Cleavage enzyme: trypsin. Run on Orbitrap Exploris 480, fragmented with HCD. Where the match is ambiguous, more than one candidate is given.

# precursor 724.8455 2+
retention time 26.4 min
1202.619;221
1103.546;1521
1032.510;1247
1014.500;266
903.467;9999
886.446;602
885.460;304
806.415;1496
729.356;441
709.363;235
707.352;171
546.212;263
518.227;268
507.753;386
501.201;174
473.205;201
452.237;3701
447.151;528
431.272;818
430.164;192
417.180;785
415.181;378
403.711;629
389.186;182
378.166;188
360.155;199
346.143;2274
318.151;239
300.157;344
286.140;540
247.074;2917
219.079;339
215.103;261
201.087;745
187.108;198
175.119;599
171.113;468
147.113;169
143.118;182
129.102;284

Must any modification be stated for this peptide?
No modification to report.

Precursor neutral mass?
Result 1447.676 Da; calc: (m/z − 1.00728) × 2.

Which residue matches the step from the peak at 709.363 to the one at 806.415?
The spacing of 97.052 matches proline (P), whose residue mass is 97.053.

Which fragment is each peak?
143.118  int(VA-CO)
171.113  int(VA)
175.119  y1
187.108  int(DV-CO)
201.087  int(AE)
215.103  int(DV)
219.079  a2
247.074  b2
286.140  int(DVA)
300.157  int(VAE)
318.151  a3
346.143  b3
389.186  a4
403.711  y6++
415.181  int(DVAE)
417.180  b4
431.272  y3
452.237  y7++
473.205  int(PPYD)
507.753  y8-H2O++
709.363  y5
729.356  int(PPYDQK)
806.415  y6
885.460  y7-H2O
886.446  y7-NH3
903.467  y7
1014.500  y8-H2O
1032.510  y8
1103.546  y9
1202.619  y10

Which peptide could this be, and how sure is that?
MDVAEPPYDQKR
Confidence: 99%
Other candidates: none found

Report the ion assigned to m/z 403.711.
The ion observed at m/z 403.711 is y6++. It represents the last 6 residues (PYDQKR), charge 2+.